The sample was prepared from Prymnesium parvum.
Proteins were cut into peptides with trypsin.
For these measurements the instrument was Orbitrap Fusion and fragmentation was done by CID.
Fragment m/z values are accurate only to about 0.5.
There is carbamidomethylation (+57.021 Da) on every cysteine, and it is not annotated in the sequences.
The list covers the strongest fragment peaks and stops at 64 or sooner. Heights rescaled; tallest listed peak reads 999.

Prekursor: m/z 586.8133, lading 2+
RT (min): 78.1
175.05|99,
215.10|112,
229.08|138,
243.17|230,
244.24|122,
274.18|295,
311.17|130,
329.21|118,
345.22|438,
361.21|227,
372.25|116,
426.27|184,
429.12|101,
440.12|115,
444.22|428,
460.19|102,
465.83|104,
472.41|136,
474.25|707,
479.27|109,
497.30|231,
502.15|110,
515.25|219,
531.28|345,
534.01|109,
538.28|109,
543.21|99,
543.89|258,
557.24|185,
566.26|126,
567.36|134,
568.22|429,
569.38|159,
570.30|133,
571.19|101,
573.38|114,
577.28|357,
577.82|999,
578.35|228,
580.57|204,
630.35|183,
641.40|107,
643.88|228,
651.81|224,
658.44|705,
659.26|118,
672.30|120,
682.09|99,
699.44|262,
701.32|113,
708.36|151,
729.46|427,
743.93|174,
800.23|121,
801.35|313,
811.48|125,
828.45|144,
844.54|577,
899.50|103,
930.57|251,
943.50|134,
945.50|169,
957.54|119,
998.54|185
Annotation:
577.82,p-H2O(2+)
474.25,y4
658.44,y6
844.54,y8
345.22,y3
568.22,b7-H2O
444.22,b5
729.46,y7
274.18,y2
699.44,b8
497.30,b6-H2O
515.25,b6
998.54,b11
426.27,b5-H2O
828.45,b9
311.17,b4-H2O
957.54,y9
659.26,y6 M+1
329.21,b4
479.27,y9(2+)
641.40,y6-NH3
899.50,b10
175.05,y1
Best hit: AGSLDAAIEAVR
Match probability: 0.99
Modifications: none
Elemental formula: C49H85N15O18
Calculated monoisotopic mass: 1171.6197 Da
Precursor mass error: -6.5 ppm
Matched intensity: 52%
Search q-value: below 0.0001
From protein: NAD(P)-binding protein (AB1Y20_022893, A0AB34JF17)
Organism: Prymnesium parvum
Order taken from the database: A1-S3, A7-I8